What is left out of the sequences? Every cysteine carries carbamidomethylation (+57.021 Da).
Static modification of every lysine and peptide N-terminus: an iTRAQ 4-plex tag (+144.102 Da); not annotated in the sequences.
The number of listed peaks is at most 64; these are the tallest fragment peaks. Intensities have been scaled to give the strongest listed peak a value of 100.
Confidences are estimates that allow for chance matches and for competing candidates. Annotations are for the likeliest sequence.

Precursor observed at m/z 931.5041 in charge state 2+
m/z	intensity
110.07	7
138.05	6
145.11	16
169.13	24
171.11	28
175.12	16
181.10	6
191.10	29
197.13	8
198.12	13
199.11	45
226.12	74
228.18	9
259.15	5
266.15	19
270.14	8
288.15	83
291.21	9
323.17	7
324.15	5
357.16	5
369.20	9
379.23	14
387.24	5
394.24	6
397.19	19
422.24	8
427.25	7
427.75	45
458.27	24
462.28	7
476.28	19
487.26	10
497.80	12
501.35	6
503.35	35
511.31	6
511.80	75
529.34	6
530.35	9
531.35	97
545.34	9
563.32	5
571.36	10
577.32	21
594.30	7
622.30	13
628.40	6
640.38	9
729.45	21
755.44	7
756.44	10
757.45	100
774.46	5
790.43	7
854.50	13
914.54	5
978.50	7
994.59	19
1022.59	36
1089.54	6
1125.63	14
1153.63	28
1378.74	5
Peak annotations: 191.10: y2+ +TA, 288.15: y3+ +P, 259.15: b2+ +GG, 531.35: b3+ +K, 628.40: b4+ +P, 757.45: b5+ +E, 854.50: b6+ +P, 1022.59: b8+ +PA, 511.80: b8++, 1153.63: b9+ +M, 577.32: b9++, 1378.74: b11+ +PQ, 270.14: y3-H2O+, 503.35: a3+, 729.45: a5+, 994.59: a8+, 1125.63: a9+, 169.13: PV-CO internal, 171.11: PT-CO internal, 181.10: PT-H2O internal, 197.13: PV internal, 198.12: PQ-CO internal, 199.11: PT internal, 226.12: PQ internal, 266.15: PPA internal, 323.17: PQP internal, 324.15: PEP internal, 357.16: MPQ internal, 397.19: PPAM internal, 422.24: PQPV internal, 622.30: PPAMPQ internal, 145.11: whole tag
Best hit: GGKPEPPAMPQPVPTA 99%
Mods: only the fixed ones
Molecular formula: C78[13C]6H136N20[15N]2O23S
Calculated monoisotopic mass: 1861.0011 Da
Explained intensity: 73%
Bond coverage: 10 of 15
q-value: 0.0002
Protein match: Small ribosomal subunit protein uS3 (Rps3, P62908)
Taxon: Mus musculus

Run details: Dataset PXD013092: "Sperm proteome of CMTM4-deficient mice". Sample species: Mus musculus. Conditions of this sample: material: sperm; itraq mix: Cmtm4 knockout and wild type. Proteins were cut into peptides with trypsin. The experiment used Q Exactive as its mass spectrometer.